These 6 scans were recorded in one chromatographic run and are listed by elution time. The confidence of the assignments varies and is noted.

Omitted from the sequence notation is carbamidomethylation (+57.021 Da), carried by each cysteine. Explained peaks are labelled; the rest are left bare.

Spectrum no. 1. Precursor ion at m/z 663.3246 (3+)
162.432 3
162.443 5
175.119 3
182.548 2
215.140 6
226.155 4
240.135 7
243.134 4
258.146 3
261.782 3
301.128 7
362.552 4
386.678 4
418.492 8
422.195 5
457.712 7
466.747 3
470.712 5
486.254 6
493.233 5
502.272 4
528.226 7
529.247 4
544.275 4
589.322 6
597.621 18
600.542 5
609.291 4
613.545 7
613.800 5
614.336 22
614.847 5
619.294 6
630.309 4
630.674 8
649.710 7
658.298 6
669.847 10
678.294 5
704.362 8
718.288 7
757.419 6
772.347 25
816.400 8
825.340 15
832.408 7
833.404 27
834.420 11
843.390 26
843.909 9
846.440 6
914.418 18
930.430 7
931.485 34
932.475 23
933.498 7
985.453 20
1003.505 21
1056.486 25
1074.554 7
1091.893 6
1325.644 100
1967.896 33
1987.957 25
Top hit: no reliable match

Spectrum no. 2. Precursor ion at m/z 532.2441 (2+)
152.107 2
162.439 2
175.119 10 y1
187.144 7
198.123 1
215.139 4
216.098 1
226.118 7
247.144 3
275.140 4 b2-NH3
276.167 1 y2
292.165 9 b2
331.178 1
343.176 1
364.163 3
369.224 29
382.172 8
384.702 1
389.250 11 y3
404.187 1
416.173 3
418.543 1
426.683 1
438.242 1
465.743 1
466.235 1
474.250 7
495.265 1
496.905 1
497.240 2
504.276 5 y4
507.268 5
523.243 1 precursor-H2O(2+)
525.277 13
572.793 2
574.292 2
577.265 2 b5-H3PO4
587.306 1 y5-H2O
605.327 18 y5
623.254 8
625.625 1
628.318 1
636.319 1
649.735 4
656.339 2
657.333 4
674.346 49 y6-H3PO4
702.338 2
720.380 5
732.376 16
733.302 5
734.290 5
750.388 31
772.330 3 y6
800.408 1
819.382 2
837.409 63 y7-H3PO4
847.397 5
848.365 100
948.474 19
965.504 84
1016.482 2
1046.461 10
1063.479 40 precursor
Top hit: KYS(+79.97)TDLTR (confidence 98%)

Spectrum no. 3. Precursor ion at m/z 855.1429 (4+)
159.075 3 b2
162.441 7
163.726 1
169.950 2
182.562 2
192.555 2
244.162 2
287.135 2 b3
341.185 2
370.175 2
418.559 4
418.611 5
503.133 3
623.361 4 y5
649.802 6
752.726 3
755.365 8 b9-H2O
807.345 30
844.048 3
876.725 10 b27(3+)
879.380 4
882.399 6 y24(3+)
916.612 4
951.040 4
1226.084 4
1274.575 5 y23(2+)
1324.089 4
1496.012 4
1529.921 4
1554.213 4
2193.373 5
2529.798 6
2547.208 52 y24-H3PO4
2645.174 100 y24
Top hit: SAQASGATVPPVSGQQSNSQSPHSAEHS(+79.97)PHTLR (confidence 25%) or SAQASGATVPPVSGQQSNSQS(+79.97)PHSAEHSPHTLR (confidence 15%)

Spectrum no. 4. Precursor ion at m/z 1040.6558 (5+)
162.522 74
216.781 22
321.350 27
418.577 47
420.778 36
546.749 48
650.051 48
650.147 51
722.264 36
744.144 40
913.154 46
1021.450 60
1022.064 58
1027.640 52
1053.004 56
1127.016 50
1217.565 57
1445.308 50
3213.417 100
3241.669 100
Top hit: unknown

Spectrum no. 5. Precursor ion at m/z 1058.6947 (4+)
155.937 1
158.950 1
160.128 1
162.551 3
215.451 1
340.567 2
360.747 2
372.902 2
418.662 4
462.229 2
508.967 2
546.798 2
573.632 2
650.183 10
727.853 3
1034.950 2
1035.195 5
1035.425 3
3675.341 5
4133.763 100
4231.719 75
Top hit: no reliable match

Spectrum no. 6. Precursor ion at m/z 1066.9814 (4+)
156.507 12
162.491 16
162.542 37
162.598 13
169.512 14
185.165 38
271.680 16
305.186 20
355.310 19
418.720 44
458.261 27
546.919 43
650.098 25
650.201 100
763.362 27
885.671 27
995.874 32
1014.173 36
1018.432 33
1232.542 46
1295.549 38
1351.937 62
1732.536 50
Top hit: unidentified

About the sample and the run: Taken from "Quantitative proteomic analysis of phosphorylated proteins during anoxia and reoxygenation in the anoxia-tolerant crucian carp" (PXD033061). Taxon: Carassius carassius. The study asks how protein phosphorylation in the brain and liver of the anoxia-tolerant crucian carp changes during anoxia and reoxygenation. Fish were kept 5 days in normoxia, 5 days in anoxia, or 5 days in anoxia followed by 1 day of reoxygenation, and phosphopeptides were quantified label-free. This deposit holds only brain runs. The sample: material: brain; extract: phosphopeptides (TiO2 enrichment). Digestion enzyme: trypsin. MS instrument: Q Exactive.